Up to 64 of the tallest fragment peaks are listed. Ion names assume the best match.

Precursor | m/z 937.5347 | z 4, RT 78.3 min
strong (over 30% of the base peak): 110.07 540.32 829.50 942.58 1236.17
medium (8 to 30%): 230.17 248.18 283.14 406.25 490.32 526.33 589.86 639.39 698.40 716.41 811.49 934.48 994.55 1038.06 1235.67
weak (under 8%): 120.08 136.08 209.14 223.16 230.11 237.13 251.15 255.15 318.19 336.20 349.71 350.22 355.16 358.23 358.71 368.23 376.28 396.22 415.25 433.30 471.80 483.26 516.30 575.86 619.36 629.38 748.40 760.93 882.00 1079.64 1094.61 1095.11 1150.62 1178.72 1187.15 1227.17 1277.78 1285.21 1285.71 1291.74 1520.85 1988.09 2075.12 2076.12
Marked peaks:
y1+ +K(tmt)	376.28
y2+ +G	433.30
y3+ +G	490.32
y4+ +E	619.36
y5+ +E	748.40
y6+ +W	934.48
y7+ +K(tmt)	1291.74
y9+ +TQ	1520.85
y9++	760.93
y13+	1988.09
y13++	994.55
y14+ +S	2075.12
y14++	1038.06
y15++ +I	1094.61
y17++ +GQ	1187.15
y18++ +P	1235.67
y19++ +V	1285.21
b1+ +(tmt)-Q	358.23
b3+ +AS	516.30
b4+ +I	629.38
b5+ +S	716.41
b6+ +I	829.50
b7+ +L	942.58
b8+ +H	1079.64
b8++	540.32
b9+ +V	1178.72
b9++	589.86
b10+ +V	1277.78
b10++	639.39
y18-NH3++	1227.17
b5-H2O+	698.40
b6-H2O+	811.49
internal HV-CO	209.14
internal LH-CO	223.16
internal TQ	230.11
internal HV	237.13
internal LH	251.15
internal PGQ	283.14
internal HVV	336.20
internal LHV	350.22
internal PEQ	355.16
internal PGQI	396.22
internal PGQIS	483.26
imm. H	110.07
cleaved tag	230.17
y15++ 13C	1095.11
y18++ 13C	1236.17
y19++ 13C	1285.71
y14+ 13C	2076.12
Proposed peptides: {"(tmt)-QASISILHVVPGQISPEQLTQK(tmt)WEEGGK(tmt)": "99%"}
Mods: a TMT 6/10/11-plex tag on the N-terminus, a TMT 6/10/11-plex tag on K22 and a TMT 6/10/11-plex tag on K28; Molecular formula: C160[13C]12H279N40[15N]3O49; Monoisotopic mass: 3746.0975 Da; Intensity explained: 89%; Stretches of unproven order: A2-S3, G12-Q13, P16-L19, T20-Q21

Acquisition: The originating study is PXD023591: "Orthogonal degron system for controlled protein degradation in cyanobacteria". Material from Synechococcus elongatus PCC 7942 = FACHB-805 was analysed. Peptides were produced with trypsin as the protease.